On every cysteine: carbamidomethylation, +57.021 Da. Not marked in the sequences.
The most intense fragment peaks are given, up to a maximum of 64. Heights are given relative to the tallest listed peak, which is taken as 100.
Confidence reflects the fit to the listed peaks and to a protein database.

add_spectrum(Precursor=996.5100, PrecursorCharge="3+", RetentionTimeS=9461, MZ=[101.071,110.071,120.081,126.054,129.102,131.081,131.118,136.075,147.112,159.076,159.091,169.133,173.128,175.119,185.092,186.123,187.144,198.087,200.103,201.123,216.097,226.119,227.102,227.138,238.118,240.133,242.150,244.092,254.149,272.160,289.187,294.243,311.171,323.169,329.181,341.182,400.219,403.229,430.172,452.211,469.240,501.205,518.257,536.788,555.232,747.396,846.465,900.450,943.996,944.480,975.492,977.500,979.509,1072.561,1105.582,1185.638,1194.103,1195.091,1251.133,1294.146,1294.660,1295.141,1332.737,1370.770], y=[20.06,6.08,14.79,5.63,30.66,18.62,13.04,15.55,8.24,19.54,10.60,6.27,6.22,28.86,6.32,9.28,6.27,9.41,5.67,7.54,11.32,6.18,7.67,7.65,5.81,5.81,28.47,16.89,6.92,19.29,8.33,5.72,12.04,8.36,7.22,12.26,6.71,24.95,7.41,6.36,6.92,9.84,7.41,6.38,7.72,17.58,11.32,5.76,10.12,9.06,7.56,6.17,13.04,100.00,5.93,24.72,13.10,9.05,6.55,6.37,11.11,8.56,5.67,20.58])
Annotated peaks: 175.119 = y1 +R; 403.229 = y3 +VE; 518.257 = y4 +D; 747.396 = y6 +TK; 846.465 = y7 +V; 975.492 = y8 +E; 1072.561 = y9 +P; 536.788 = y9++; 1185.638 = y10 +L; 1370.770 = y12 +GK; 943.996 = y17++; 979.509 = y18++ +A; 1194.103 = y21++ +NEW; 1294.146 = y23++ +SI; 159.076 = b2 +SA; 272.160 = b3 +L; 400.219 = b4 +Q; 254.149 = b3-H2O; 469.240 = b5-H2O; 131.081 = a2; 173.128 = int SI-CO; 186.123 = int GK; 198.087 = int QS-H2O; 200.103 = int AQ; 201.123 = int SI; 216.097 = int QS; 227.102 = int PE; 242.150 = int LQ; 244.092 = int NE; 311.171 = int LQS-H2O; 329.181 = int LQS; 430.172 = int NEW; 501.205 = int NEWA; 101.071 = Q immonium; 159.091 = W immonium
Top candidate: SALQSINEWAAQTTDGKLPEVTKDVER as its M+1 isotope - 90%
Modified residues: none | Molecular formula: C128H208N36O46 | Theoretical neutral mass: 2985.5043 Da | Explained intensity: 68% | Cleavages seen: 15 of 26

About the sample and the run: Organism(s): Homo sapiens. The sample: strain: primary human umbilical vein endothelial cells (HUVEC); material: cells; extract: nuclear protein fraction; treatment: untreated control; method: Q Exactive, data-dependent label-free. Proteins were cut into peptides with trypsin. MS/MS fragmentation: HCD.